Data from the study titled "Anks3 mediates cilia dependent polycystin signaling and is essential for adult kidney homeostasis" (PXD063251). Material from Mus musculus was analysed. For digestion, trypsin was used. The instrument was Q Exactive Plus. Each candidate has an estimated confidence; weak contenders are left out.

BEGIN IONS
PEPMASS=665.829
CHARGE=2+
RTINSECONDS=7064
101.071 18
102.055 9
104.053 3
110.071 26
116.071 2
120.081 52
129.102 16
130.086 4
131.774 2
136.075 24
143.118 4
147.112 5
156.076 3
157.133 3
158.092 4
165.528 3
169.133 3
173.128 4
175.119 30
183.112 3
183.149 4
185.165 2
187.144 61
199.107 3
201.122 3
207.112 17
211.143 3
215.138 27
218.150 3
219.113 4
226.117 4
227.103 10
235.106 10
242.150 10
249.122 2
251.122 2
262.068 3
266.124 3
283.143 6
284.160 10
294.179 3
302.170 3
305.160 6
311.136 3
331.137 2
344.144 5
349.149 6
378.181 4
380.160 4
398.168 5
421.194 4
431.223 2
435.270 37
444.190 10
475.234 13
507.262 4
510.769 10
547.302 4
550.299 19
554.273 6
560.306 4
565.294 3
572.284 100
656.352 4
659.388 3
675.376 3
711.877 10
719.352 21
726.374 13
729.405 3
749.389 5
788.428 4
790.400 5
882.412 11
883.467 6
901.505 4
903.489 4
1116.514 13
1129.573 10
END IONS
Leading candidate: TLSFYFPPC[+71.0371]GK (prob. 75%)
Explained peaks:
  120.08 immonium F
  129.10 y1-H2O
  130.09 y1-NH3
  136.08 immonium Y
  147.11 y1
  173.13 internal LS-CO
  183.11 internal LS-H2O
  187.14 a2
  201.12 internal LS
  207.11 internal SF-CO
  215.14 b2
  235.11 internal SF
  283.14 internal FY-CO
  284.16 b3-H2O
  302.17 b3
  311.14 internal FY
  378.18 y3
  380.16 internal SFY-H2O
  398.17 internal SFY
  431.22 b4-H2O
  475.23 y4
  572.28 y5
  719.35 y6
  882.41 y7
  1116.51 y9